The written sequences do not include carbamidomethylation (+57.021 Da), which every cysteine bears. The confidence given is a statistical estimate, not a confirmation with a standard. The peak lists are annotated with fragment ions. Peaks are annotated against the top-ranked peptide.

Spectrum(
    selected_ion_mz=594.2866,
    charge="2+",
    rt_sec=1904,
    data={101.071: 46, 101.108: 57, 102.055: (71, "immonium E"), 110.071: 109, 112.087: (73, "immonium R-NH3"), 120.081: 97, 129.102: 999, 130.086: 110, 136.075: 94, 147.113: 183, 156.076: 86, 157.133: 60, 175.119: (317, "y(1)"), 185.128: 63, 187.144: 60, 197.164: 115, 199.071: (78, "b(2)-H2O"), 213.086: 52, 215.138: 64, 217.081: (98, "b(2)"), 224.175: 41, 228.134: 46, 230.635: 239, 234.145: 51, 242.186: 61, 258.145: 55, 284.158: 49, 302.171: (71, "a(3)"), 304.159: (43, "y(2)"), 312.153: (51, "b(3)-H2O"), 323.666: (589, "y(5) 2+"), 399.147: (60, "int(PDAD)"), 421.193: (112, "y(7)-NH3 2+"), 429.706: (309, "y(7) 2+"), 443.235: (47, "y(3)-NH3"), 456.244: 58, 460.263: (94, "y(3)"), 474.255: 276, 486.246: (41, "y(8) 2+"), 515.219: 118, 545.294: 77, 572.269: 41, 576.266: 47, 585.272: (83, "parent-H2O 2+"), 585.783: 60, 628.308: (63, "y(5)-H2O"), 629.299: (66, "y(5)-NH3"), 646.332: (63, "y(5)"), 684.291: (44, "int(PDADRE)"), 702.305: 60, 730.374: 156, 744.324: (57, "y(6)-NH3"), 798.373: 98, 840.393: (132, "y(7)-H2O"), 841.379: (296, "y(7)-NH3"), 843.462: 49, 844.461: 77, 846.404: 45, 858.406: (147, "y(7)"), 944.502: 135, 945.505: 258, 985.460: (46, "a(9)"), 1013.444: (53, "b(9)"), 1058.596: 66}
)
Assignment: (fo)-STLPDADRER
Assignment confidence: 85%
Also possible: other (confidence 15%)
Modifications: formylation on the N-terminus
Mass error: +0.7 ppm
Share of listed intensity explained: 42%
Bond coverage: 6 of 9
Species: Homo sapiens
Order taken from the database: S1-T2, P4-D5, A6-D7

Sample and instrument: Species sampled: Homo sapiens. The peptides come from proteins digested with trypsin. Spectra from Q Exactive Plus, fragmentation method HCD.